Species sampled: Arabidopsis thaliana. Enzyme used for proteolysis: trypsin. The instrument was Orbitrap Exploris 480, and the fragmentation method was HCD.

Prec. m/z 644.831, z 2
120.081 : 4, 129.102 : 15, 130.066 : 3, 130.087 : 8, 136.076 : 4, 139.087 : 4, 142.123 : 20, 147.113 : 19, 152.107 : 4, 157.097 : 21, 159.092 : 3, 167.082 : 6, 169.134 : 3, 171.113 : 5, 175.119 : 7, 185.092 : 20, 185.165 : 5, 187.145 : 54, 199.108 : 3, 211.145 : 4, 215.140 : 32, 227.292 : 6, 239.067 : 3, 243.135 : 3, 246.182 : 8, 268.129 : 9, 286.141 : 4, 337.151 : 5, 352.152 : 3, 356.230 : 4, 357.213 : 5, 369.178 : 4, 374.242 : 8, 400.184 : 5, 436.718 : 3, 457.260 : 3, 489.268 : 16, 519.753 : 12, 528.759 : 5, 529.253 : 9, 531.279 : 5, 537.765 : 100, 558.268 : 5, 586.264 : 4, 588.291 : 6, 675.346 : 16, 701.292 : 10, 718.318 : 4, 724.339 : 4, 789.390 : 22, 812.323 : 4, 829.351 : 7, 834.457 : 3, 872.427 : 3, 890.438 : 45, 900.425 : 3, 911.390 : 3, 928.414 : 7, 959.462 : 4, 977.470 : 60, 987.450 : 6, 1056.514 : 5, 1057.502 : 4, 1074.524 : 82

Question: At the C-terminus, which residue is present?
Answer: Lysine, i.e. K.

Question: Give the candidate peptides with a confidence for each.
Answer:
- ITPSTNWDQVK: 99%

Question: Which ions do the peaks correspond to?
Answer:
y1-H2O: 129.102
y1-NH3: 130.087
y1: 147.113
int(PS-CO): 157.097
imm W: 159.092
int(PS-H2O): 167.082
int(TP-CO): 171.113
int(PS): 185.092
a2: 187.145
int(TP): 199.108
b2: 215.140
y2: 246.182
int(TPS-H2O): 268.129
int(TPS): 286.141
y3-H2O: 356.230
y3-NH3: 357.213
y3: 374.242
int(PSTN): 400.184
y7-H2O^2: 436.718
y4: 489.268
y9-H2O^2: 528.759
y9-NH3^2: 529.253
y9^2: 537.765
int(PSTNW): 586.264
y10^2: 588.291
y5: 675.346
int(PSTNWD): 701.292
y6: 789.390
y7-H2O: 872.427
y7: 890.438
y8-H2O: 959.462
y8: 977.470
y9-H2O: 1056.514
y9-NH3: 1057.502
y9: 1074.524

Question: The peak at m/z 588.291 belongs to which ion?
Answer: m/z 588.291: y10^2, the last 10 residues (TPSTNWDQVK), charge 2+.

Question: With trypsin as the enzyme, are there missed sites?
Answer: No site was missed.

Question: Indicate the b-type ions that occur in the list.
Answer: b2.

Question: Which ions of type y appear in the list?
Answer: y1, y2, y3, y4, y5, y6, y7, y8, y9 and y10.